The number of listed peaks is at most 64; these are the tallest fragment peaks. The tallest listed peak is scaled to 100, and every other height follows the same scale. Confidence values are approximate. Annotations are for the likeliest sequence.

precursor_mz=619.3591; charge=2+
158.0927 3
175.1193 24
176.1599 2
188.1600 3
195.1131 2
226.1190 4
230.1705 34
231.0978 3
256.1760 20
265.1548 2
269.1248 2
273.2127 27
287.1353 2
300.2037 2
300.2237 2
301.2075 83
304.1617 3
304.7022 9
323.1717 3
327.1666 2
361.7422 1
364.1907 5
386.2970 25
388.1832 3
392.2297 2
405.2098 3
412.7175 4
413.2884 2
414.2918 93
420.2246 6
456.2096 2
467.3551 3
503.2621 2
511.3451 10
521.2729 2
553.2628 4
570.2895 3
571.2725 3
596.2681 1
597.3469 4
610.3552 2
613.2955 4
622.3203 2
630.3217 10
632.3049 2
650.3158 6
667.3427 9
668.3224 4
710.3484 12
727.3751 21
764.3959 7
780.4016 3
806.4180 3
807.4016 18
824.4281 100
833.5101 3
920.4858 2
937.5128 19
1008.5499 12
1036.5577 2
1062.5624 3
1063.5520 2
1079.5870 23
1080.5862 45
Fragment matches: 175.1193 -> y1; 304.1617 -> y2; 405.2098 -> y3; 630.3217 -> y5; 727.3751 -> y6; 364.1907 -> y6++; 824.4281 -> y7; 412.7175 -> y7++; 937.5128 -> y8; 301.2075 -> b1; 414.2918 -> b2; 511.3451 -> b3; 833.5101 -> b6; 158.0927 -> y1-NH3; 287.1353 -> y2-NH3; 388.1832 -> y3-NH3; 613.2955 -> y5-NH3; 710.3484 -> y6-NH3; 806.4180 -> y7-H2O; 807.4016 -> y7-NH3; 920.4858 -> y8-NH3; 273.2127 -> a1; 386.2970 -> a2; 610.3552 -> precursor-H2O++; 195.1131 -> int PP; 226.1190 -> int PQ; 231.0978 -> int TE; 323.1717 -> int PPQ; 327.1666 -> int PQT; 420.2246 -> int PPPQ; 456.2096 -> int PQTE; 521.2729 -> int PPPQT; 553.2628 -> int PPQTE; 650.3158 -> int PPPQTE; 230.1705 -> intact tag
Leading candidate: [TMT6plex]-ALPPPQTER
Reliability: 99%
Calculated mass: 1236.7029 Da; Intensity explained: 76%; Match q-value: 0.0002; Source protein: Protein lethal(2)essential for life (l(2)efl, P82147); Position in protein: 155-163; Protein's organism: Drosophila melanogaster; Precursor neutral mass: 1236.704 Da; Residues whose order the peaks leave open: P5-Q6

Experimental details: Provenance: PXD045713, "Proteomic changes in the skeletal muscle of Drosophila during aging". organism=Drosophila melanogaster. The sample: run type: fraction series; strain: w1118; material: thorax (skeletal muscle), male; mixed conditions: age 1 week and 8 weeks; fraction: 15. Protease for the digest: trypsin. Instrument = Orbitrap Fusion; fragmentation = HCD.